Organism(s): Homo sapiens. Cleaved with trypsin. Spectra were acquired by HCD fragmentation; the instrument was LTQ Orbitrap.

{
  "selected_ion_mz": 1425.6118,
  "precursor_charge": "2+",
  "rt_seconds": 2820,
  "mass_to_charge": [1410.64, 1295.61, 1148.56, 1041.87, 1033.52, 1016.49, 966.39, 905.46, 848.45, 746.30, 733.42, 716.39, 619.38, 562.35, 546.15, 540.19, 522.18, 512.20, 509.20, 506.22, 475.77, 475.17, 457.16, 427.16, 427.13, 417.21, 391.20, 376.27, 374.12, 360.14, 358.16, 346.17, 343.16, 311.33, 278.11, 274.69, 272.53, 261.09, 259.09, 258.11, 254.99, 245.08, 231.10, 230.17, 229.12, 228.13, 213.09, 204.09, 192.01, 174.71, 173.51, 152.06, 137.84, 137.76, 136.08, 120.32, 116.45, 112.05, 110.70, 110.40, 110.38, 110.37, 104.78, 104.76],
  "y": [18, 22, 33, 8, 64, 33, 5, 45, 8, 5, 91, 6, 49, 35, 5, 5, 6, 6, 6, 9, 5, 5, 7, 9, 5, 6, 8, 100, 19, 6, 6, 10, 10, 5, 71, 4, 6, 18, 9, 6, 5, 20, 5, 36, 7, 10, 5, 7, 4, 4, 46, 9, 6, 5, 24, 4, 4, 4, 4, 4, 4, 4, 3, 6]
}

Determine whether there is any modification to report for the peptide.
Yes. Modification list: a TMT 6/10/11-plex tag on K24.

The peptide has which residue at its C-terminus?
Lysine (K).

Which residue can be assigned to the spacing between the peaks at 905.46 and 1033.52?
Gap: 128.06 | Match: glutamine (Q) | Residue mass: 128.06

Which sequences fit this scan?
YNLDEETTSAGSGDDFDQGDNGWK[TMT6plex]
Reliability: confident

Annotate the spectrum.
[(136.08, "imm(Y)"), (213.09, "ET-H2O internal"), (228.13, "NL internal"), (229.12, "LD internal"), (230.17, "whole tag"), (231.10, "ET internal"), (245.08, "DE internal"), (259.09, "EE internal"), (261.09, "b2-NH3"), (278.11, "b2"), (343.16, "NLD internal"), (358.16, "LDE internal"), (360.14, "EET internal"), (374.12, "DEE internal"), (376.27, "y1"), (391.20, "b3"), (475.17, "DEET internal"), (506.22, "b4"), (562.35, "y2"), (619.38, "y3"), (716.39, "y4-NH3"), (733.42, "y4"), (746.30, "b6-H2O"), (848.45, "y5"), (905.46, "y6"), (1016.49, "y7-NH3"), (1033.52, "y7"), (1148.56, "y8"), (1295.61, "y9"), (1410.64, "y10")]

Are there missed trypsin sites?
None were missed.

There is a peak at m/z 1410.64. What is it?
m/z 1410.64 = y10; the last 10 residues (DFDQGDNGWK), charge 1+.

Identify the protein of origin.
Transmembrane 9 superfamily member 1 (TM9SF1, O15321), residues 268 to 291.